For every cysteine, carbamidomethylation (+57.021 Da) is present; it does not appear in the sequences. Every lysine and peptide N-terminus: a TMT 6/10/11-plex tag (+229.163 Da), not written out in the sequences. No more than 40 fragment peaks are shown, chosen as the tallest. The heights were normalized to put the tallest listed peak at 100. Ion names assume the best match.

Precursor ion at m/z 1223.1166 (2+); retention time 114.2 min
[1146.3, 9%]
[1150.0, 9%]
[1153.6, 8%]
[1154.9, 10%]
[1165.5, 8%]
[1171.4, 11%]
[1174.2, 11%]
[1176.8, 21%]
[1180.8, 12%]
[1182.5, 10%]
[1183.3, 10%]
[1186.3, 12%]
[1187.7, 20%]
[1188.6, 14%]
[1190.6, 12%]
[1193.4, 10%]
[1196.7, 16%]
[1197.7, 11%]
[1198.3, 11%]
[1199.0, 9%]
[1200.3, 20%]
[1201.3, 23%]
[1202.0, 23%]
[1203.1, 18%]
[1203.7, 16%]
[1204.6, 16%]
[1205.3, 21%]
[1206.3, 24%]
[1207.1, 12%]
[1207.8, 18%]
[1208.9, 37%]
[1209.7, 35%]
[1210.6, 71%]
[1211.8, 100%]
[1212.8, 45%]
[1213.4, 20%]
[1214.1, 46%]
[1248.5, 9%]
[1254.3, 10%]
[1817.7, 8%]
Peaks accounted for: 1214.1 = parent-18^2, 1207.8 = b9, 1190.6 = b9-17, 1817.7 = b15
Proposed peptides: {"DLYAN(deam)TVLSGGTTMYPGIADR": 0.40}
Measured neutral mass: 2444.219 Da

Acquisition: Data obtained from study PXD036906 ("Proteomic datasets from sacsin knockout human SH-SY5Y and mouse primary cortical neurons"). The sample derives from Mus musculus. Peptides were generated by digestion with trypsin. Fragmentation by CID. Fragment masses are of low resolution, good to about 0.5 m/z.